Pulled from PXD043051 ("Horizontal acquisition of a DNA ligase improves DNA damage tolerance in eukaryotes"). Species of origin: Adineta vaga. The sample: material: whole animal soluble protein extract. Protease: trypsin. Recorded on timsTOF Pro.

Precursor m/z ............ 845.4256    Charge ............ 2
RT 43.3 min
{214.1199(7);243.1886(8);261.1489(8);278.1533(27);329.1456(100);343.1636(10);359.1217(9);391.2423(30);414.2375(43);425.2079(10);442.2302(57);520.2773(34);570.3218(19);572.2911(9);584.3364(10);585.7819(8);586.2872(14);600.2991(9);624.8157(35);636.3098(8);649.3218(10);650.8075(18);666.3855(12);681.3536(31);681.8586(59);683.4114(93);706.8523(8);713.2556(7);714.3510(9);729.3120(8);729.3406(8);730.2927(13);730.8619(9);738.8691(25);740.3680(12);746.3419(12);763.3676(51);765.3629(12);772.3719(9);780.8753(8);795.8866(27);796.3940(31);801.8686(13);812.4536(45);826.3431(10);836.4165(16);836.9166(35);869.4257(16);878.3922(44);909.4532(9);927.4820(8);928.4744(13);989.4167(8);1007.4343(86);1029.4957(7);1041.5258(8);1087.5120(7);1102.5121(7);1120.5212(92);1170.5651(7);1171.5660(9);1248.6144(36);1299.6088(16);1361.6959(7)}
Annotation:
278.1533 → y2 +MK
391.2423 → y3 +L
520.2773 → y4 +E
649.3218 → y5 +E
763.3676 → y6 +N
878.3922 → y7 +D
1007.4343 → y8 +E
1120.5212 → y9 +L
1248.6144 → y10 +K
624.8157 → y10^2
1361.6959 → y11 +L
681.3536 → y11^2
738.8691 → y12^2 +D
795.8866 → y13^2 +N
214.1199 → b2 +VN
329.1456 → b3 +D
442.2302 → b4 +L
570.3218 → b5 +K
683.4114 → b6 +L
812.4536 → b7 +E
927.4820 → b8 +D
1041.5258 → b9 +N
1170.5651 → b10 +E
585.7819 → b10^2
1299.6088 → b11 +E
706.8523 → b12^2 +L
772.3719 → b13^2 +M
746.3419 → y6-NH3
989.4167 → y8-H2O
1102.5121 → y9-H2O
425.2079 → b4-NH3
666.3855 → b6-NH3
414.2375 → a4
836.4165 → parent-H2O^2
836.9166 → parent-NH3^2
343.1636 → int(NDL)
359.1217 → int(EDN)
796.3940 → y13^2+i
1171.5660 → b10+i
Possible identities:
1. VNDLKLEDNEELMK, probability 99%
Elemental formula: C71H120N18O27S | Calculated mass: 1688.8291 Da | Intensity explained: 79% | Backbone bonds with an ion: 13 of 13 | Precursor neutral mass: 1688.837 Da